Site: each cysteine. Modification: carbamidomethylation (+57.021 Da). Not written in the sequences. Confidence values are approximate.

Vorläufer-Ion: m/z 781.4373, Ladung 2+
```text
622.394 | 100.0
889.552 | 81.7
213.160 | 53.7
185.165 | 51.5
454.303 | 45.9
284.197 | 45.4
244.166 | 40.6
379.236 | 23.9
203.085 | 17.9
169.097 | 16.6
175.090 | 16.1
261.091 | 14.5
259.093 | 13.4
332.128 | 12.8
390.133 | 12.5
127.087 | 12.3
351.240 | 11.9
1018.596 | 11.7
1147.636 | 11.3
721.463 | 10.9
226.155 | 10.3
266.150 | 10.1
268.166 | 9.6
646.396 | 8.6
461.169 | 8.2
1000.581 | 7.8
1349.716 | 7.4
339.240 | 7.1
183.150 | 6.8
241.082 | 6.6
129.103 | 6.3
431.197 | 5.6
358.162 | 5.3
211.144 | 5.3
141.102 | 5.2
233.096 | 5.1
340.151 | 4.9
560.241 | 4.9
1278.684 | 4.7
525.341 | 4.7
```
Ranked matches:
#1 VIAMEEPAVPAPLPK 99%
Chemical formula: C72H120N16O20S; Precursor mass error: +1.0 ppm; Intensity explained: 93%; Bond coverage: 10 of 14; Order not fixed by the main ion series: V1-I2, P7-A8, P12-L13, P14-K15
Fragment assignments: [(129.103, "y1-H2O"), (141.102, "internal PA-CO"), (169.097, "internal PA"), (175.090, "internal AM-CO"), (183.150, "internal PL-CO"), (185.165, "a2"), (203.085, "internal AM"), (211.144, "internal PL"), (213.160, "b2"), (226.155, "y2-H2O"), (233.096, "internal ME-CO"), (241.082, "internal EE-H2O"), (244.166, "y2"), (259.093, "internal EE"), (261.091, "internal ME"), (266.150, "internal PAP"), (268.166, "internal PAV"), (284.197, "b3"), (332.128, "internal AME"), (339.240, "y3-H2O"), (379.236, "internal PAPL"), (390.133, "internal MEE"), (454.303, "y4"), (461.169, "internal AMEE"), (525.341, "y5"), (622.394, "y6"), (721.463, "y7"), (889.552, "y9"), (1000.581, "y10-H2O"), (1018.596, "y10"), (1147.636, "y11"), (1278.684, "y12"), (1349.716, "y13")]

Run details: This one is from Homo sapiens. Dissociation method: HCD.